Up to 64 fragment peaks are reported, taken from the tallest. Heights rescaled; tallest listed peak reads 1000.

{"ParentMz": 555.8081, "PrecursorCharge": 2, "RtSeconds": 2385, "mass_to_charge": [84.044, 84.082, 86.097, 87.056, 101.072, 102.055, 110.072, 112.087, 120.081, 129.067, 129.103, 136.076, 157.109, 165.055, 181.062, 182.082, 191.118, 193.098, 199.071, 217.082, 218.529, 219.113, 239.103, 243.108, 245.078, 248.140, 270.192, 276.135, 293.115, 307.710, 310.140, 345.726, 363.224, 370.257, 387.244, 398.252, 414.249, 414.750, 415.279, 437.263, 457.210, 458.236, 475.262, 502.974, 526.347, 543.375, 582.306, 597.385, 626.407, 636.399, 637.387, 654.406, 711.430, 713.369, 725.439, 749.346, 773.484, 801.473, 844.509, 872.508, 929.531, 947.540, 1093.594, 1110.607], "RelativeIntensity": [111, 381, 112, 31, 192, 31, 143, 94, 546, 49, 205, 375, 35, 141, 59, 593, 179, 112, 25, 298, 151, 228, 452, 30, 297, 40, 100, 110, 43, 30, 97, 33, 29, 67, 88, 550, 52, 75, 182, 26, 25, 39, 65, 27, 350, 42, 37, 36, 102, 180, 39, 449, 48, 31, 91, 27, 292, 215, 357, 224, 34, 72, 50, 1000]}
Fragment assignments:
mz,ion
182.08,y1+
239.10,y2+
310.14,y3+
457.21,y4+
713.37,y6+
270.19,b2+
398.25,b3+
526.35,b4+
654.41,b5+
801.47,b6+
872.51,b7+
929.53,b8+
636.40,b5-H2O+
370.26,a3+
626.41,a5+
773.48,a6+
1110.61,parent+
129.07,int. AG
191.12,int. FA-CO
219.11,int. FA
248.14,int. QF-CO
276.14,int. QF
84.04,Q-NH3 immonium
84.08,K-NH3 immonium
86.10,L/I immonium
101.07,Q immonium
112.09,R-NH3 immonium
120.08,F immonium
136.08,Y immonium
Hits:
* RLQKQFAGY (99%)
Matched intensity: 70%; Protein's organism: Homo sapiens; Neutral mass: 1109.602 Da; Order not fixed by the main ion series: R1-L2

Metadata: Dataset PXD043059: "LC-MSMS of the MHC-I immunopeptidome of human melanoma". The sample is from Homo sapiens. Digestion protocol: none (no protease). The mass spectrometer was orbitrap.